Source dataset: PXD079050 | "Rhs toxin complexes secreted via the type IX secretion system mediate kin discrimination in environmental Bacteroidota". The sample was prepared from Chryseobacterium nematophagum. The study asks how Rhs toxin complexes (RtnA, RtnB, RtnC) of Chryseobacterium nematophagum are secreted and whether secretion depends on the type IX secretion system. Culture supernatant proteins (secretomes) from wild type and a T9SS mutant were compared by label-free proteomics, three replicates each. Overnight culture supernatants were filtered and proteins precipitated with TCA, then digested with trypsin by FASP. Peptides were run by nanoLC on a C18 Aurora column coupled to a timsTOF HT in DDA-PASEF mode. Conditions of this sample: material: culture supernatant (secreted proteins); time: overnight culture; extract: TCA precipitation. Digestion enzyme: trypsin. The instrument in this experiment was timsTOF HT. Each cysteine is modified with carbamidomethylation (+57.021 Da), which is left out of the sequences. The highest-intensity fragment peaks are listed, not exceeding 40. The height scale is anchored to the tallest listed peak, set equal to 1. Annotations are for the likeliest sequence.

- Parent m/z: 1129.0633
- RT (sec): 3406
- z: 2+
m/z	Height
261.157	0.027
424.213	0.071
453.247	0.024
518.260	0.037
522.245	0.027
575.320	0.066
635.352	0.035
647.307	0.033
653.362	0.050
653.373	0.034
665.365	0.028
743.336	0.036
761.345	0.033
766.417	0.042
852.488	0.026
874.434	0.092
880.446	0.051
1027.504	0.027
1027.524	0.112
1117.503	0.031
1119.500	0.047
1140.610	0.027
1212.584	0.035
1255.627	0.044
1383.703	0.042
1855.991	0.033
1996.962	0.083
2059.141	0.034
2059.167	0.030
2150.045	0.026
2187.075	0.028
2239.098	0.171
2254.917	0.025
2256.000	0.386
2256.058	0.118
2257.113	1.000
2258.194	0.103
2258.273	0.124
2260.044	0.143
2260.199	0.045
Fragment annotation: 261.157 is b2; 424.213 is y3; 518.260 is b5; 647.307 is b6; 665.365 is y5; 743.336 is b7-H2O; 761.345 is b7; 766.417 is y6; 874.434 is b8; 880.446 is y7; 1027.524 is y8; 1117.503 is b10; 1140.610 is y9; 1212.584 is b11-H2O; 1255.627 is y10; 1383.703 is y11; 1996.962 is b17; 2257.113 is parent
Best match: FLAADENIQDIFNTQIYNK
Posterior probability: 0.99
Mods: none; Molecular formula: C102H153N25O33; Monoisotopic mass: 2256.1063 Da; Error: +2.6 ppm; Share of listed intensity explained: 53%; Bonds covered: 13 of 18; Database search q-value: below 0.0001; Species: Chryseobacterium nematophagum; Measured neutral mass: 2256.112 Da; Residues whose order the peaks leave open: F1-L2, A3-D5, Q15-I16, N18-K19